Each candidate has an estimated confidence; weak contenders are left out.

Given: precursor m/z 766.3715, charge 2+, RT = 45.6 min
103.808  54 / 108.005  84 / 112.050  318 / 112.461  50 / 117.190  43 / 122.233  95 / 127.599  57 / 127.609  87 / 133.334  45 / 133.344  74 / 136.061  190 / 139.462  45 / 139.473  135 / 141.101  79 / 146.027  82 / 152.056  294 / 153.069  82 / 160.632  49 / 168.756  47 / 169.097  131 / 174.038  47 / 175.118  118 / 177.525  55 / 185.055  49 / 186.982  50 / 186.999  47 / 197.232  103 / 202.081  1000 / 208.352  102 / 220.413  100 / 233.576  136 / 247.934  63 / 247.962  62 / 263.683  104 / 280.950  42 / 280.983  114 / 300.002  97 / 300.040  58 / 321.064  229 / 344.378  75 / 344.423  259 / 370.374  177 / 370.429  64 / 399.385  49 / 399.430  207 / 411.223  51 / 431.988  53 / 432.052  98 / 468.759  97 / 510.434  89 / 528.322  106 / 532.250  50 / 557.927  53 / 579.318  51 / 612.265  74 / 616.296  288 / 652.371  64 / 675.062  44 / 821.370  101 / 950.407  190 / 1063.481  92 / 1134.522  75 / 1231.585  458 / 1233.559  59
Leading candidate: SNVPALEAC(cys)PQKR (prob. 85%)
Mods: cysteinylation on C9 | Elemental formula: C62H106N20O21S2 | Share of listed intensity explained: 33% | Bond coverage: 8 of 12 | Residues whose order the peaks leave open: S1-N2, A8-C9, P10-K12
Peak labels: y1 = 175.118 | b2-NH3 = 185.055 | b2 = 202.081 | internal PALE = 411.223 | y4 = 528.322 | y8²⁺ = 532.250 | y10²⁺ = 616.296 | y6 = 821.370 | y7 = 950.407 | y9 = 1134.522 | y10 = 1231.585

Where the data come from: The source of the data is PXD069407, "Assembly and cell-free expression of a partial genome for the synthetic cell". Experimental condition: material: cell-free expression reaction (PURE system); time: 16 h at 37 °C; extract: tryptic digest. Peptides were produced with trypsin as the protease. Measurements were performed with Q Exactive as the instrument.